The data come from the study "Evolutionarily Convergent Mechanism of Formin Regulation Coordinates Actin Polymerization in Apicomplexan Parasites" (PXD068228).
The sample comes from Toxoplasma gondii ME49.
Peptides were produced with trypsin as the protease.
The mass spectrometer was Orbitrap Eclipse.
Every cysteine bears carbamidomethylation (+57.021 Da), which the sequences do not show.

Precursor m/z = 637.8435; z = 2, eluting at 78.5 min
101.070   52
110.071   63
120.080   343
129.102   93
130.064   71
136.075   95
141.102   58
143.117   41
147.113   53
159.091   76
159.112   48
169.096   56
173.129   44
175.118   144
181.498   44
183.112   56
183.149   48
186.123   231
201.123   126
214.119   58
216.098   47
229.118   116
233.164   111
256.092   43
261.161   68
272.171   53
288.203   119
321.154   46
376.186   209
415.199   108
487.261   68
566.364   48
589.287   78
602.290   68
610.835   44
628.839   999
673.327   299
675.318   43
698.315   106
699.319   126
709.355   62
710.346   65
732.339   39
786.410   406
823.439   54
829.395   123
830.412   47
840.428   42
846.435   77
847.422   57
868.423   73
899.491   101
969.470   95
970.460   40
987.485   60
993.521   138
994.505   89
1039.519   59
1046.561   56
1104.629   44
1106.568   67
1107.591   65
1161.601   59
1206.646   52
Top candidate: LDFLLADNTPR - 99%
Mods: none
Monoisotopic mass: 1273.6667 Da
Bond coverage: 8 of 10
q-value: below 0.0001
Measured neutral mass: 1273.672 Da
Interpreted peaks: p-H2O 2+ 628.84, y7 786.41, imm F 120.08, y6 673.33, b3 376.19, y1 175.12, a2 201.12, b2 229.12, int. FL-CO 233.16, y8 899.49, int. FL 261.16, y5 602.29, y4 487.26, y9 1046.56, y2 272.17, int. NT 216.10